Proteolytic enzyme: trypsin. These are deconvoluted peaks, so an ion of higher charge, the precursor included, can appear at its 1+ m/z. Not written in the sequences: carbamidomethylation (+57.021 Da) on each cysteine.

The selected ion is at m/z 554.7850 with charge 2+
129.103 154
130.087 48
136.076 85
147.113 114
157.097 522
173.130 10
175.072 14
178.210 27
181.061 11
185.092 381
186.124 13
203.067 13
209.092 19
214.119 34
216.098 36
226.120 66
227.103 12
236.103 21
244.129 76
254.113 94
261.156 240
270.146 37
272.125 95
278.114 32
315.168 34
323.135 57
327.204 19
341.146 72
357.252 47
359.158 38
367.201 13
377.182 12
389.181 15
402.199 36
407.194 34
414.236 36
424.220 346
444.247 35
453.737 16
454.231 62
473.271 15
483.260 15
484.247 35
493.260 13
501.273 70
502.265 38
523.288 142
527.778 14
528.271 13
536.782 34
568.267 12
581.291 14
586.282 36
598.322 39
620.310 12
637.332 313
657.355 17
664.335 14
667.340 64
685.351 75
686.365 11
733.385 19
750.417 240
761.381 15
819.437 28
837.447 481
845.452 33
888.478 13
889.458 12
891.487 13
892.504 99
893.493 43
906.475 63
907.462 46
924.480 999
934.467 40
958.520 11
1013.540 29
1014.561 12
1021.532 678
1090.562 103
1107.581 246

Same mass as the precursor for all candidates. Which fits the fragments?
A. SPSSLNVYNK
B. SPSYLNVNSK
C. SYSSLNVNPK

A, namely SPSSLNVYNK. The b and y ions that match come to 14 for A, 7 for B and 2 for C.

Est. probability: 99%
Fragment assignments:
m/z 129.103: y1-H2O
m/z 130.087: y1-NH3
m/z 136.076: imm. Y
m/z 147.113: y1
m/z 157.097: a2
m/z 175.072: internal-SS
m/z 185.092: b2
m/z 186.124: internal-NV-CO
m/z 214.119: internal-NV
m/z 244.129: a3
m/z 254.113: b3-H2O
m/z 261.156: y2
m/z 272.125: b3
m/z 278.114: internal-YN
m/z 315.168: internal-SLN
m/z 327.204: internal-LNV
m/z 341.146: b4-H2O
m/z 359.158: b4
m/z 367.201: y6-NH3++
m/z 377.182: internal-NVY
m/z 402.199: internal-SSLN
m/z 407.194: y3-NH3
m/z 414.236: internal-SLNV
m/z 424.220: y3
m/z 453.737: y8-H2O++
m/z 454.231: b5-H2O
m/z 502.265: y9-H2O++
m/z 523.288: y4
m/z 586.282: b6
m/z 598.322: internal-PSSLNV
m/z 620.310: y5-NH3
m/z 637.332: y5
m/z 657.355: a7
m/z 667.340: b7-H2O
m/z 685.351: b7
m/z 733.385: y6-NH3
m/z 750.417: y6
m/z 819.437: y7-H2O
m/z 837.447: y7
m/z 906.475: y8-H2O
m/z 907.462: y8-NH3
m/z 924.480: y8
m/z 1021.532: y9